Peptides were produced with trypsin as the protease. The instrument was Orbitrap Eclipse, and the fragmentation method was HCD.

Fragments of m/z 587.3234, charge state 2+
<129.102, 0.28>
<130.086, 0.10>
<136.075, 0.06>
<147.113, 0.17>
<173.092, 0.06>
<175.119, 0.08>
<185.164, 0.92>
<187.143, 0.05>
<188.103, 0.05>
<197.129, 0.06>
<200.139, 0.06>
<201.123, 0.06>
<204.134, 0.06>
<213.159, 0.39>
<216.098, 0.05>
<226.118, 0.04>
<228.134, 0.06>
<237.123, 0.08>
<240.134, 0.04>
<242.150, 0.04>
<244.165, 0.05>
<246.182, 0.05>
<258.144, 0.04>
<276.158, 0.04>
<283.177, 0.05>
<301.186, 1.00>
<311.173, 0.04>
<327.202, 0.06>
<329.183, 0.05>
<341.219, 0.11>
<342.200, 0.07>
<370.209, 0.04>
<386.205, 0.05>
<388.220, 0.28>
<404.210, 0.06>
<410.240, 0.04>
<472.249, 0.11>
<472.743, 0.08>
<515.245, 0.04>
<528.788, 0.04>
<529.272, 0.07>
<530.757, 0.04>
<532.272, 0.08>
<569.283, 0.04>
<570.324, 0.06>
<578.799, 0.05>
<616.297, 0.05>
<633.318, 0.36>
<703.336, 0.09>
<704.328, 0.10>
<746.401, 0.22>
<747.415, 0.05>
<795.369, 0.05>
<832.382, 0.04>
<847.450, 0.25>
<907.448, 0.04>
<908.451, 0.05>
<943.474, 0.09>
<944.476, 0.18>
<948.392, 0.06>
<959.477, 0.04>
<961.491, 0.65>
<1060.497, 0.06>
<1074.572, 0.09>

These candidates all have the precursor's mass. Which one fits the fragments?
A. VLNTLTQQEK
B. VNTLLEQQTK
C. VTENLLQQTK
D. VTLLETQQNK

A, namely VLNTLTQQEK. b and y ion matches: 11 for A, 4 for B, 3 for C and 3 for D.

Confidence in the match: 0.99
Assigned peaks:
185.164: a2
961.491: y8
213.159: b2
633.318: y5
129.102: y1-H2O
847.450: y7
746.401: y6
944.476: y8-NH3
147.113: y1
472.249: y8-H2O^2
130.086: y1-NH3
1074.572: y9
943.474: y8-H2O
532.272: y4
529.272: y9-NH3^2
404.210: y3
228.134: LN internal
200.139: LN-CO internal
327.202: b3
616.297: y5-NH3
216.098: NT internal
329.183: LNT internal
386.205: y3-H2O
188.103: NT-CO internal
528.788: y9-H2O^2
311.173: LNT-H2O internal
276.158: y2
410.240: b4-H2O
515.245: y4-NH3
258.144: y2-H2O